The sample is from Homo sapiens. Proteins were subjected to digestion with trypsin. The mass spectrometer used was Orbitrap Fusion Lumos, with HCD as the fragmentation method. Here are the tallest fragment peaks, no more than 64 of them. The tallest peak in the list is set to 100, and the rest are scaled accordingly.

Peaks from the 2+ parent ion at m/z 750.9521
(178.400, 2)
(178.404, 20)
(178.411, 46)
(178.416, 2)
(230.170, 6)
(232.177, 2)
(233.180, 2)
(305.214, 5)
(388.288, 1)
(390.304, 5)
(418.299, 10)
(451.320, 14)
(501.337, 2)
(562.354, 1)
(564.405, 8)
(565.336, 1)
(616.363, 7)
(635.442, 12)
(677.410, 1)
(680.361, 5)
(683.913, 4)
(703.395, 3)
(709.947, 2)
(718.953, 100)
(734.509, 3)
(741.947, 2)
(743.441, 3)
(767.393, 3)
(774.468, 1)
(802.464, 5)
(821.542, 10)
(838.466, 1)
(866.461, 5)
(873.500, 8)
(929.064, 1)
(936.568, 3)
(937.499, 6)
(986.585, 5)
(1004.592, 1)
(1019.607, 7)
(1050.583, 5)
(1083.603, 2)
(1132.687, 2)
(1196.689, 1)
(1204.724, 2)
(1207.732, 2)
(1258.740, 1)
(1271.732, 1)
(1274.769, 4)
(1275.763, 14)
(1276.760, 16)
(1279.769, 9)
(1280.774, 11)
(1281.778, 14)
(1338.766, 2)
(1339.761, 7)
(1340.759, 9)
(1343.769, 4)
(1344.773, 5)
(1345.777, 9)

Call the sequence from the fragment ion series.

The precursor ion (m/z 750.9521, charge 2+) has a neutral mass of 1499.890 Da.

y-ion ladder, read starting at the C-terminus, from H2O plus a proton (19.018):
y1 451.320: +432.302 = K(+304.21)
y2 564.405: +113.085 = L/I
y3 635.442: +71.037 = A
y4 734.509: +99.067 = V
y5 821.542: +87.033 = S
y6 936.568: +115.026 = D
y7 1083.603: +147.035 = M(+15.99)
Mass difference, last y ion to MH+: 417.29 = L/I with the terminal +304.21

b series, read from the N-terminus, starting from a proton (1.007):
b1 418.299: +417.292 = L/I with the terminal +304.21
b2 565.336: +147.037 = M(+15.99)
b3 680.361: +115.025 = D
b4 767.393: +87.032 = S
b5 866.461: +99.068 = V
b6 937.499: +71.038 = A
b7 1050.583: +113.084 = L/I
Remaining mass between the last b ion and MH+ - H2O: 432.30 = K(+304.21)

[+304.2071]-LM[+15.9949]DSVALK[+304.2071] matches; calculated mass 1499.888 Da. The masses do not tell L from I, so that choice is not read from the ladders.

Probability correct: 99%
Fragment ions: whole tag at 305.214, a1 at 390.304, b1 at 418.299, y1 at 451.320, b2-CH4SO at 501.337, y2 at 564.405, b2 at 565.336, b3-CH4SO at 616.363, y3 at 635.442, b3 at 680.361, b4-CH4SO at 703.395, prec-CH4SO²⁺ at 718.953, y4 at 734.509, prec-H2O²⁺ at 741.947, b4 at 767.393, b5-CH4SO at 802.464, y5 at 821.542, a5 at 838.466, b5 at 866.461, b6-CH4SO at 873.500, y6 at 936.568, b6 at 937.499, b7-CH4SO at 986.585, y7-CH4SO at 1019.607, b7 at 1050.583, y7 at 1083.603